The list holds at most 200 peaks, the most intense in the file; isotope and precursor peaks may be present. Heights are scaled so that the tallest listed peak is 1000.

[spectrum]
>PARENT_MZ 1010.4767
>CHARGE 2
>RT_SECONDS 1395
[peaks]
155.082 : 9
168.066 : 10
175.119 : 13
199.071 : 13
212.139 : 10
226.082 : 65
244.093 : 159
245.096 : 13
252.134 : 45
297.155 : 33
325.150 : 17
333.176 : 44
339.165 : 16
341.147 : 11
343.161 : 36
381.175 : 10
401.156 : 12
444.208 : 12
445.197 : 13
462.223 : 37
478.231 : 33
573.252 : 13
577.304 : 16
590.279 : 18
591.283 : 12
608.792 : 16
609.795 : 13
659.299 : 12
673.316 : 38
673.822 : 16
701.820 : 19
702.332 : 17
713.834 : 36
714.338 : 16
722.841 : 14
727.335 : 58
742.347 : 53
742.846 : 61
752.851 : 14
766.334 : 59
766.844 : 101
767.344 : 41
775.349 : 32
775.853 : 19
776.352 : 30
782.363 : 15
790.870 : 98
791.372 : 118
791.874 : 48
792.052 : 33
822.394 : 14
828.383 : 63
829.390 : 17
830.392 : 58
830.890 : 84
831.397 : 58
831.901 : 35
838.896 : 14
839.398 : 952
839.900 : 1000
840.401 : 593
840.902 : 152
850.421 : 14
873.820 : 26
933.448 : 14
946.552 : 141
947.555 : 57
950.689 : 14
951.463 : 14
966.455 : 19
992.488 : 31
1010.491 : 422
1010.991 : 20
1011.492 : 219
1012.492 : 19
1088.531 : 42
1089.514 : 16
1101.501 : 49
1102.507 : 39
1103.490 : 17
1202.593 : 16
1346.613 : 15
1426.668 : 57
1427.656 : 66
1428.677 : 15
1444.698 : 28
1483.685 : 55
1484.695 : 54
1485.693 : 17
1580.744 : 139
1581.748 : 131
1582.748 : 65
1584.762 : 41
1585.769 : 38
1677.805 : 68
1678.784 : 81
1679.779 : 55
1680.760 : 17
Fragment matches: 333.176 (y3 +GEK), 462.223 (y4 +E), 590.279 (y5 +Q), 727.335 (y6 +H), 828.383 (y7 +T), 1101.501 (y9 +C(+57.02)I), 1426.668 (y12 +PEV), 713.834 (y12 2+), 1483.685 (y13 +G), 742.347 (y13 2+), 1580.744 (y14 +P), 790.870 (y14 2+), 1677.805 (y15 +P), 839.398 (y15 2+), 244.093 (b2 +EN), 343.161 (b3 +V), 444.208 (y4-H2O), 445.197 (y4-NH3), 573.252 (y5-NH3), 782.363 (y14-NH3 2+), 830.392 (y15-H2O 2+), 830.890 (y15-NH3 2+), 226.082 (b2-H2O), 325.150 (b3-H2O), 155.082 (int. PG), 252.134 (int. PPG), 381.175 (int. PGPE), 478.231 (int. PPGPE), 245.096 (b2 isotope), 591.283 (y5 isotope), 714.338 (y12 2+ isotope), 742.846 (y13 2+ isotope), 791.372 (y14 2+ isotope), 791.874 (y14 2+ 2nd isotope), 829.390 (y7 isotope), 831.397 (y15-NH3 2+ isotope), 831.901 (y15-NH3 2+ 2nd isotope), 839.900 (y15 2+ isotope), 840.401 (y15 2+ 2nd isotope), 840.902 (y15 2+ 3rd isotope), 1102.507 (y9 isotope), 1484.695 (y13 isotope), 1485.693 (y13 2nd isotope), 1581.748 (y14 isotope), 1582.748 (y14 2nd isotope)
Best hit: ENVPPGPEVC(+57.02)ITHQEGEK (secure, 99%)
Modifications: carbamidomethylation on C10
Elemental formula: C85H134N24O31S
Error: +1.0 ppm
Bonds covered: 11 of 17
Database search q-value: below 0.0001
Protein match: LIM domain and actin-binding protein 1 (LIMA1, Q9UHB6)
Protein positions: 307-324
Organism: Homo sapiens
Neutral mass: 2018.939 Da
Stretches of unproven order: E1-N2, P7-V9, C10-I11, G16-K18

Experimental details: Source organism: Homo sapiens. Experimental condition: strain: HEK293T; material: cells; treatment: paclitaxel (mitotic arrest); time: mitosis; medium: DMEM with 10% fetal bovine serum; extract: anti-FLAG immunoprecipitation, in-gel digest. Digested with trypsin. Acquired on Q Exactive HF with HCD.